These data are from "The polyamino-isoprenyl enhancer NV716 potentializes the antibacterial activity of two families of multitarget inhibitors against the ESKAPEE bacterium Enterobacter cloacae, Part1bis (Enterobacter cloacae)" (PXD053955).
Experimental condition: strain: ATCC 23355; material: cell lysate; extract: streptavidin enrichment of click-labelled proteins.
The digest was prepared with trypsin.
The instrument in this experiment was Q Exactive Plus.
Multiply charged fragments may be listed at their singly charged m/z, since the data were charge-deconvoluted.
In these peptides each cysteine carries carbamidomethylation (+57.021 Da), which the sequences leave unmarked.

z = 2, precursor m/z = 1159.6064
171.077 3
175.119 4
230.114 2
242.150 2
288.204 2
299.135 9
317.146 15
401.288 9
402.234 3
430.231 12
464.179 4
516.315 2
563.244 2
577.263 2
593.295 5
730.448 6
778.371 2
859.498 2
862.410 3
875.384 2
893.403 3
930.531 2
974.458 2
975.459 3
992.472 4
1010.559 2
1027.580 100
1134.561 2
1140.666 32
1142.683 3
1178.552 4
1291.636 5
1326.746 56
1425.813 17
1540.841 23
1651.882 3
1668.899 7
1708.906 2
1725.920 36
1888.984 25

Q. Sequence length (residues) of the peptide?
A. Residues: 20.

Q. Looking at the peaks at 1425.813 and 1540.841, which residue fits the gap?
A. The residue matching the gap of 115.028 is aspartate (D), residue mass 115.027.

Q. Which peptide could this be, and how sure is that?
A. STQIYGQDVWLPAETLDLIR (confidence 99%)

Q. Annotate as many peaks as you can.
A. 171.077 -> b2-H2O, 175.119 -> y1, 230.114 -> internal TQ, 242.150 -> internal QI, 288.204 -> y2, 299.135 -> b3-H2O, 317.146 -> b3, 401.288 -> y3, 402.234 -> a4, 430.231 -> b4, 464.179 -> internal YGQD, 516.315 -> y4, 593.295 -> b5, 730.448 -> y6, 778.371 -> b7, 859.498 -> y7, 875.384 -> b8-H2O, 893.403 -> b8, 930.531 -> y8, 974.458 -> b9-H2O, 992.472 -> b9, 1010.559 -> y9-NH3, 1027.580 -> y9, 1140.666 -> y10, 1178.552 -> b10, 1291.636 -> b11, 1326.746 -> y11, 1425.813 -> y12, 1540.841 -> y13, 1651.882 -> y14-NH3, 1668.899 -> y14, 1708.906 -> y15-NH3, 1725.920 -> y15, 1888.984 -> y16

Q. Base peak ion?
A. The ion y9 gives the peak at m/z 1027.580; it corresponds to the last 9 residues (PAETLDLIR), charge 1+.

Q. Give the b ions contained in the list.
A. b3, b4, b5, b7, b8, b9, b10 and b11.